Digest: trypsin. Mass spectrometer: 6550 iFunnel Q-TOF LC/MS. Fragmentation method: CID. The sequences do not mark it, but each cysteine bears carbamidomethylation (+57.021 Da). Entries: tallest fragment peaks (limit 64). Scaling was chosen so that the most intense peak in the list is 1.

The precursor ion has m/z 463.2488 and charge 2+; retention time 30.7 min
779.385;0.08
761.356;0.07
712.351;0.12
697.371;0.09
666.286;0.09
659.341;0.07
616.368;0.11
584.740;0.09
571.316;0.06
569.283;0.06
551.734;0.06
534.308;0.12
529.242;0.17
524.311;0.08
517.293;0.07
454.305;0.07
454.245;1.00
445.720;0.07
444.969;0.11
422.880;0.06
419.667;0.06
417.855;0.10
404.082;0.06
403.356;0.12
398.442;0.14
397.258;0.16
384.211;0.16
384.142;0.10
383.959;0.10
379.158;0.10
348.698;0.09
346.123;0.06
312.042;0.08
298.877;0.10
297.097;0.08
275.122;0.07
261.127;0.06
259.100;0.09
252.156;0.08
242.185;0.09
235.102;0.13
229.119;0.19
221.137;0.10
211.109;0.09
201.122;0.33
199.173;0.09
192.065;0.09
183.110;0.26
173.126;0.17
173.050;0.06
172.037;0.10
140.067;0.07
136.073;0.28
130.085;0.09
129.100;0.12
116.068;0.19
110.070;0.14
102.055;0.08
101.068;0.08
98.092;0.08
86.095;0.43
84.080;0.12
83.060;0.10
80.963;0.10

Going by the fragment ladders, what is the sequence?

The precursor's neutral mass is 924.483 Da, given m/z 463.2488 and charge 2+.

The y series goes from the C-terminus, and its starting value is water plus a proton (19.018):
y? 397.258: +378.240 = unidentified residues
y? 534.308: +137.050 = H
y? 697.371: +163.063 = Y
Last y ion to whole peptide (MH+): 228.12 = a gap that fits D + L/I, or E + V (order open)

b series from the N-terminal end, starting value H+ (1.007):
b2 229.119: +228.112 = a gap that fits D + L/I, or E + V, or M + P (order open)
b4 529.242: +300.123 = a gap that fits H + Y, or N + W (order open)
b5 666.286: +137.044 = H
b6 779.385: +113.099 = L/I
Last b -> MH+ - H2O (whole peptide): 128.09 = K

Combined: (228.112 Da)YHHLK. These steps give only the mass of each gap. Each L may be isoleucine.

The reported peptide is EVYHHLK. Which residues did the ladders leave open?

EV accounts for the 228.112 gap (calc. 228.111).
Peptide mass: 924.482 Da (calculated).

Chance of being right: 95%
Annotation: 84.08 immonium K-NH3, 86.10 immonium L/I, 102.06 a(1), 110.07 immonium H, 130.09 y(1)-NH3, 136.07 immonium Y, 201.12 a(2), 211.11 b(2)-H2O, 229.12 b(2), 242.19 y(2)-H2O, 397.26 y(3), 454.25 parent-H2O²⁺, 517.29 y(4)-NH3, 529.24 b(4), 534.31 y(4), 666.29 b(5), 697.37 y(5), 779.39 b(6)